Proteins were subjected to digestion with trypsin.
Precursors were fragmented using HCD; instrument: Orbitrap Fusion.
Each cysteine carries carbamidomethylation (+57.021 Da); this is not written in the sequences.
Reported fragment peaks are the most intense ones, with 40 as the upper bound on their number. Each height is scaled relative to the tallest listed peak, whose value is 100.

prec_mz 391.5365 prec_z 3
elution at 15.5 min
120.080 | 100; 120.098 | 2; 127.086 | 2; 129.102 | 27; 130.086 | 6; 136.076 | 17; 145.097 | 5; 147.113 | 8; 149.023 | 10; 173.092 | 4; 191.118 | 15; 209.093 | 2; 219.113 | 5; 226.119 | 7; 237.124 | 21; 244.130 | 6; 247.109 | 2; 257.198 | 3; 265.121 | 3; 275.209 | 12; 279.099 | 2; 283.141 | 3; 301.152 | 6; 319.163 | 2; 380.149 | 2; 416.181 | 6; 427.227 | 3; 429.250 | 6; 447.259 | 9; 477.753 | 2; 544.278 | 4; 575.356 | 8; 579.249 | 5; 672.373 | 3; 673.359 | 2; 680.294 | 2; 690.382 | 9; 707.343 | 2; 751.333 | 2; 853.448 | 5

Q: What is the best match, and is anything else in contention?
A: FATYN(deam)KGDKK
Certainty: 99%
Close rivals: n/a

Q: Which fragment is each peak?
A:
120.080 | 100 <immonium F>; 120.098 | 2 <unknown>; 127.086 | 2 <unknown>; 129.102 | 27 <y1-H2O>; 130.086 | 6 <y1-NH3>; 136.076 | 17 <immonium Y>; 145.097 | 5 <int AT-CO>; 147.113 | 8 <y1>; 149.023 | 10 <unknown>; 173.092 | 4 <int AT>; 191.118 | 15 <a2>; 209.093 | 2 <unknown>; 219.113 | 5 <b2>; 226.119 | 7 <unknown>; 237.124 | 21 <int TY-CO>; 244.130 | 6 <int N(deam)K>; 247.109 | 2 <int TY-H2O>; 257.198 | 3 <y2-H2O>; 265.121 | 3 <int TY>; 275.209 | 12 <y2>; 279.099 | 2 <int YN(deam)>; 283.141 | 3 <unknown>; 301.152 | 6 <int N(deam)KG>; 319.163 | 2 <unknown>; 380.149 | 2 <int TYN(deam)>; 416.181 | 6 <int N(deam)KGD>; 427.227 | 3 <y7++>; 429.250 | 6 <y4-H2O>; 447.259 | 9 <y4>; 477.753 | 2 <y8++>; 544.278 | 4 <unknown>; 575.356 | 8 <y5>; 579.249 | 5 <unknown>; 672.373 | 3 <y6-H2O>; 673.359 | 2 <y6-NH3>; 680.294 | 2 <unknown>; 690.382 | 9 <y6>; 707.343 | 2 <unknown>; 751.333 | 2 <unknown>; 853.448 | 5 <y7>

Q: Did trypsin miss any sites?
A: Missed sites: 2, after K6 and K9.

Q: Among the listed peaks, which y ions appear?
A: y1, y2, y4, y5, y6, y7 and y8.

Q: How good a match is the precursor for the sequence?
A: Referenced to the computed m/z of 391.5364, the error is +0.3 ppm.

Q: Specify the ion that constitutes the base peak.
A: m/z 120.080 is labelled immonium F, which refers to the immonium ion of phenylalanine.